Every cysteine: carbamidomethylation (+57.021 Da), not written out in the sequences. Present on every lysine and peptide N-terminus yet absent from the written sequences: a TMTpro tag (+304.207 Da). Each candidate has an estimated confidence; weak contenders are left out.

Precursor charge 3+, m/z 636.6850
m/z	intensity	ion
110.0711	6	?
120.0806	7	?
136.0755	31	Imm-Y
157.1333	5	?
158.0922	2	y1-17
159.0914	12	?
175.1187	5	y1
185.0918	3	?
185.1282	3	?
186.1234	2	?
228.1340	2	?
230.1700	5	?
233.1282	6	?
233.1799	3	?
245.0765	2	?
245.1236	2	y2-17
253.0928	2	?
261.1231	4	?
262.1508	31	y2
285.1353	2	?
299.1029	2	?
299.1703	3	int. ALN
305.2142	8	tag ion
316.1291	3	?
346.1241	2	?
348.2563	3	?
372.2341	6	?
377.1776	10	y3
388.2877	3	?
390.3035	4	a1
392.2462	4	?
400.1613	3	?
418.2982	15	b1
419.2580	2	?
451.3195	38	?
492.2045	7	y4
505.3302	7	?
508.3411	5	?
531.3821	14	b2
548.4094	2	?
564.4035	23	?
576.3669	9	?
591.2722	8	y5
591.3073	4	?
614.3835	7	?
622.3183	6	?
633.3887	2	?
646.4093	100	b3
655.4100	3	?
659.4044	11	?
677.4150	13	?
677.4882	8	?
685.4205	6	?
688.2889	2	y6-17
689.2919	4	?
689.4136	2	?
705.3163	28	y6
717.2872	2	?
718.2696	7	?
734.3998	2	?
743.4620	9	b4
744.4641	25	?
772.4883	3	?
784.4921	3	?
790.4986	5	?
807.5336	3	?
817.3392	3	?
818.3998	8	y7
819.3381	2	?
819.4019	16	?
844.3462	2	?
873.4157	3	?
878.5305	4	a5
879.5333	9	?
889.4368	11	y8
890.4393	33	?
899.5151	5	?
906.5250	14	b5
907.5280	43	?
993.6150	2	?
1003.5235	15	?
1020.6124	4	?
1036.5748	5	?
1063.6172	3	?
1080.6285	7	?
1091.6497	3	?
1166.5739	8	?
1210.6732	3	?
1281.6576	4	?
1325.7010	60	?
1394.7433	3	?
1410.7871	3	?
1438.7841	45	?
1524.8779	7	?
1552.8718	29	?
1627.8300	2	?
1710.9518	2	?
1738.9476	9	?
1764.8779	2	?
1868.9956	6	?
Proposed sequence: LLDPYIALNVDDSR
Assignment confidence: 99%
Molecular formula: C79[13C]7H139N19[15N]2O27; Explained intensity: 34%; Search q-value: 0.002; Measured neutral mass: 1907.033 Da; Peptide ends: one end was not made by the enzyme; Residues whose order the peaks leave open: none

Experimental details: Species sampled: Rattus norvegicus. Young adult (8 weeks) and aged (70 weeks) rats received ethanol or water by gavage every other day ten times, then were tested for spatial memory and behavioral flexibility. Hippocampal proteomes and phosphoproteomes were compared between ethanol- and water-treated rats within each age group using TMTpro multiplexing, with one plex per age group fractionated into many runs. Experimental condition: material: hippocampus; time: aged (70 weeks old at start); tmt mix: ethanol gavage and water gavage rats; fraction: 17. The digest was prepared with trypsin. Spectra from Q Exactive HF.